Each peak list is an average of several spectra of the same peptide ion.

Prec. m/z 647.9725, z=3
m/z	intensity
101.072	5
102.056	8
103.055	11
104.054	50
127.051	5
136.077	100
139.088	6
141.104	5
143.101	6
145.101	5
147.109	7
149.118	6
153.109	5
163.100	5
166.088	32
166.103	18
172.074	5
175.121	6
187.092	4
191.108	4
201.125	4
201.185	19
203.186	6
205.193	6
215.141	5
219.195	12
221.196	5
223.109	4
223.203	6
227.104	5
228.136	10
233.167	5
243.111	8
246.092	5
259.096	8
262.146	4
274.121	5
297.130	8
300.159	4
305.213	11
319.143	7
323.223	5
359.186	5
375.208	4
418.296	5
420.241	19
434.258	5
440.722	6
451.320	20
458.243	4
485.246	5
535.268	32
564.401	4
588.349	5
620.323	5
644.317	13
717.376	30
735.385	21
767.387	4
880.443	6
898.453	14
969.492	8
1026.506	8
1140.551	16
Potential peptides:
1) (itraq8)-N(deam)DLSYAGNFLNMMF (99%)
PTMs: an iTRAQ 8-plex tag on the N-terminus and deamidation on N1; Formula: C80[13C]7H128N19[15N]O26S2; Bonds covered: 9 of 13; Protein match: Citrate synthase (gltA, P0ABH7); Location: 190-203; Protein's organism: Escherichia coli; Order taken from the database: L3-S4, F9-M12
Annotation: 166.088 y1; 297.130 y2; 420.241 b1; 535.268 b2; 735.385 b4; 898.453 b5; 969.492 b6; 1026.506 b7; 1140.551 b8; 717.376 b4-H2O; 880.443 b5-H2O; 172.074 GN internal; 201.125 LS internal; 228.136 LN internal; 243.111 AGN internal; 246.092 NM internal; 319.143 GNF internal; 375.208 NFL internal; 104.054 imm(M); 136.077 imm(Y); 305.213 intact tag

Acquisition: Species of origin: Escherichia coli. The method of fragmentation was HCD.